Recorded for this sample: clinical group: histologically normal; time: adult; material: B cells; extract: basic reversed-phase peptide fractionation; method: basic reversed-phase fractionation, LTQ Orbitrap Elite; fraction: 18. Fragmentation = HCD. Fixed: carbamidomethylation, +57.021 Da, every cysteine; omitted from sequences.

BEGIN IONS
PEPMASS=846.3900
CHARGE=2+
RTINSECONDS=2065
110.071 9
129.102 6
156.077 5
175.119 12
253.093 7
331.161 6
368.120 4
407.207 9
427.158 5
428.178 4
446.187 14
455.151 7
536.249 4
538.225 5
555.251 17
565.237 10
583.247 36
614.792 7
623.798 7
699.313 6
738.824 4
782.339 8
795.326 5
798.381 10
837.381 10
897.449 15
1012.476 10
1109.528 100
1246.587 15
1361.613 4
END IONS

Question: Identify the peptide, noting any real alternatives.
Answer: KSDDHPDVVYETMR
Confidence: secure, 99%

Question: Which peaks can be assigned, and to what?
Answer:
- 110.071: H immonium
- 175.119: y1
- 253.093: internal DH
- 331.161: b3
- 368.120: internal DDH
- 407.207: y3
- 428.178: b4-H2O
- 446.187: b4
- 455.151: internal SDDH
- 536.249: y4
- 555.251: a5
- 565.237: b5-H2O
- 583.247: b5
- 614.792: y10-H2O++
- 623.798: y10++
- 699.313: y5
- 738.824: y12++
- 782.339: y13++
- 795.326: b7
- 798.381: y6
- 837.381: parent-H2O++
- 897.449: y7
- 1012.476: y8
- 1109.528: y9
- 1246.587: y10
- 1361.613: y11

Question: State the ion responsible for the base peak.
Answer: It is y9 at m/z 1109.528: the last 9 residues (PDVVYETMR), charge 1+.